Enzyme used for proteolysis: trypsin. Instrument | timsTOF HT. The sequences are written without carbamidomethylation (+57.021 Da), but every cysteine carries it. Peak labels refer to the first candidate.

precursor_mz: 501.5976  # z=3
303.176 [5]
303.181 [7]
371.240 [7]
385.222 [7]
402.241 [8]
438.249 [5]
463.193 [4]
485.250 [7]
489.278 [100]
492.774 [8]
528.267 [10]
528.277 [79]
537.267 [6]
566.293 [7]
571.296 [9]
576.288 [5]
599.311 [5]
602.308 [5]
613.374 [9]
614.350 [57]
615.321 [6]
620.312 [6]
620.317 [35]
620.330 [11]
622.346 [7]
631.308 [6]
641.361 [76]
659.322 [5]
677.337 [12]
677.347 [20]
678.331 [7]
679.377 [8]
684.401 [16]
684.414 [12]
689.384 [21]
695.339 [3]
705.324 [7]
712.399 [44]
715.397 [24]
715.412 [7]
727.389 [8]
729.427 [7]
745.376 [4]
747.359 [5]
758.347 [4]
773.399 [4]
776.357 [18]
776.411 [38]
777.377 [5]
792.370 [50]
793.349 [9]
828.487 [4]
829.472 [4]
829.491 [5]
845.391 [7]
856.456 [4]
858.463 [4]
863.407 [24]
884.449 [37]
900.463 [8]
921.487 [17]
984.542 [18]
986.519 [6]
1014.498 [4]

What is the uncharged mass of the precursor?
1501.771 Da, calculated as (m/z − 1.00728) × 3.

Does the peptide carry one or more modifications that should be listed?
No, there is none to report.

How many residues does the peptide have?
13 amino acid residues.

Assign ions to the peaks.
303.176 y2 +QR, 402.241 y3 +V, 489.278 y4 +S, 620.317 y5 +M, 677.337 y6 +G, 695.339 y12^2+, 528.277 b4, 641.361 b5 +L, 712.399 b6 +A, 1014.498 b9 +NGM, 385.222 y3-NH3, 602.308 y5-H2O, 659.322 y6-H2O, 845.391 y8-NH3, 371.240 a3, 684.401 a6

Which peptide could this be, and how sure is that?
IREELANGMSVQR
Estimated confidence: very high

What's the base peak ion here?
The m/z 489.278 peak is y4, meaning the last 4 residues (SVQR), charge 1+.

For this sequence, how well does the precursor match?
The expected m/z is 501.5963, making the error +2.6 ppm.